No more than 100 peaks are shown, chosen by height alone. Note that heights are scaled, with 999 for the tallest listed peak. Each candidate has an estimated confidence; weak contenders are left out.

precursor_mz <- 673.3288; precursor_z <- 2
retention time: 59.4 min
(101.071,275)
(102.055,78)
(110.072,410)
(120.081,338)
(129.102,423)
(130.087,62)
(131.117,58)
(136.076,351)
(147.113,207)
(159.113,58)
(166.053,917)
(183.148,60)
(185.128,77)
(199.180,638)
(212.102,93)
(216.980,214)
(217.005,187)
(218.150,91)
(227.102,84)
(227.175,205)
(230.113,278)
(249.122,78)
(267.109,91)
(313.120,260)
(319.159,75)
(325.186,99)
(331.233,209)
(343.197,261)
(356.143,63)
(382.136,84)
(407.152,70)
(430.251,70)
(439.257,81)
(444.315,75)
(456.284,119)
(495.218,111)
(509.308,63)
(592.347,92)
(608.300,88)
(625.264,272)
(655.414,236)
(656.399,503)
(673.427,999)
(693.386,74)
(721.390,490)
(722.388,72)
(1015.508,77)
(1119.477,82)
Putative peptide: LIIDHEPQSFM(ox) (confidence 0.99)
Calculated mass: 1344.6384 Da
Precursor error: +3.5 ppm
Explained intensity: 47%
Protein's organism: Streptococcus mutans
Precursor neutral mass: 1344.643 Da
Annotated peaks: 101.071 immonium Q, 102.055 immonium E, 110.072 immonium H, 120.081 immonium F, 166.053 y1, 199.180 a2, 227.102 EP internal, 227.175 b2, 249.122 y2-CH4SO, 267.109 HE internal, 313.120 y2, 382.136 y3-H2O, 495.218 IDHE internal, 592.347 b5, 625.264 y5, 721.390 b6, 722.388 b6 iso1, 1015.508 b9-H2O, 1119.477 y9

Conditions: The sample was obtained from Streptococcus mutans serotype C. Recorded for this sample: material: cytoplasmic membrane; medium: Terleckyj defined medium; genotype: srtA deletion. Proteins were subjected to digestion with trypsin. The experiment used Q Exactive HF as its mass spectrometer.